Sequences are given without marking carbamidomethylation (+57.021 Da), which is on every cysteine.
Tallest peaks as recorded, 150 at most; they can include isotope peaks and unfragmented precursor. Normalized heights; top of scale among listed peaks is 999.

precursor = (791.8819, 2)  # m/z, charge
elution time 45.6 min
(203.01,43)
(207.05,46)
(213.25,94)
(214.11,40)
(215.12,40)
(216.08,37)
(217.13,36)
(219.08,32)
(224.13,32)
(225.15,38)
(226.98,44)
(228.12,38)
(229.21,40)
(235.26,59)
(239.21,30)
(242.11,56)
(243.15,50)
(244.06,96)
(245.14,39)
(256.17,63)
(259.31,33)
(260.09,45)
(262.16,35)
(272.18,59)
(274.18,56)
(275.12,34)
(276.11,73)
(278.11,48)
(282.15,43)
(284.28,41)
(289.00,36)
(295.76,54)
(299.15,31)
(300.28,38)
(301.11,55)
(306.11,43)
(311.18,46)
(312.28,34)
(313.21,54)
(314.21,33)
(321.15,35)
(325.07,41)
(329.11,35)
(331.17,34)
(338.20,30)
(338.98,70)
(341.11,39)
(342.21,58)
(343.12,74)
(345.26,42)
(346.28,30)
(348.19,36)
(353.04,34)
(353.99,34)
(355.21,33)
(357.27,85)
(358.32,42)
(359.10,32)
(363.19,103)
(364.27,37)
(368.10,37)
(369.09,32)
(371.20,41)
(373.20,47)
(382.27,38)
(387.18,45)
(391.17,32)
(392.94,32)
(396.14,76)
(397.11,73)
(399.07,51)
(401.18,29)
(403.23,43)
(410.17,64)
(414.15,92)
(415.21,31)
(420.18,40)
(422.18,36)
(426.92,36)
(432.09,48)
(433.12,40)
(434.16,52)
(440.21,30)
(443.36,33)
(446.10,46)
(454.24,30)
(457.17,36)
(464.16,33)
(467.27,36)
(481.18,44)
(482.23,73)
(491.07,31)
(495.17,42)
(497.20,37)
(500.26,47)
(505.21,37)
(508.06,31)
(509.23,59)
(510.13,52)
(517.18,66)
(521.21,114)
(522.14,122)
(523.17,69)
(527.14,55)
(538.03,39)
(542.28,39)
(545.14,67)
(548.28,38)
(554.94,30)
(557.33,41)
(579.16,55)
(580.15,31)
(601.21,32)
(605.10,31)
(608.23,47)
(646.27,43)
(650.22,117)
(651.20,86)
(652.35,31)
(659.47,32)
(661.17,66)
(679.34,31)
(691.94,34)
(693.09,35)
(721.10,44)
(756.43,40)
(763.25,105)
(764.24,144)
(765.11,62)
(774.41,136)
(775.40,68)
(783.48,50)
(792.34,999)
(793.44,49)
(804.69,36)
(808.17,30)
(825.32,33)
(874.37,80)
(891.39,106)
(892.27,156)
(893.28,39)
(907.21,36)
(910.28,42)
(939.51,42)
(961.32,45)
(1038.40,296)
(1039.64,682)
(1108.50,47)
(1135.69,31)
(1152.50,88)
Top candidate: GDTTGIFQLESAGMR
Match confidence: 0.99
Formula: C66H107N19O24S | Precursor mass error: +2.2 ppm | Cleavages seen: 10 of 14 | Source protein: DNA polymerase III subunit alpha (dnaE, O34623) | Taxon: Bacillus subtilis | Residues whose order the peaks leave open: G1-T3, T4-G5, M14-R15
Assigned peaks:
m/z 274.18: b3
m/z 306.11: y2
m/z 363.19: y3
m/z 414.15: b5-H2O
m/z 415.21: b5-H2O 13C
m/z 432.09: b5
m/z 434.16: y4
m/z 517.18: a6
m/z 521.21: y5
m/z 527.14: b6-H2O
m/z 545.14: b6
m/z 650.22: y6
m/z 763.25: y7
m/z 874.37: y8-NH3
m/z 891.39: y8
m/z 1038.40: y9

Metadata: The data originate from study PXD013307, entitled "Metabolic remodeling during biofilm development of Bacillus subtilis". The sample is from Bacillus subtilis subsp. subtilis NCIB 3610 = ATCC 6051 = DSM 10. Sample details: strain: NCIB 3610; material: pellicle biofilm cells; time: 32 h. Protein cleavage by trypsin. The fragmentation method was HCD. The fragment scans are low resolution (about ±0.5 m/z).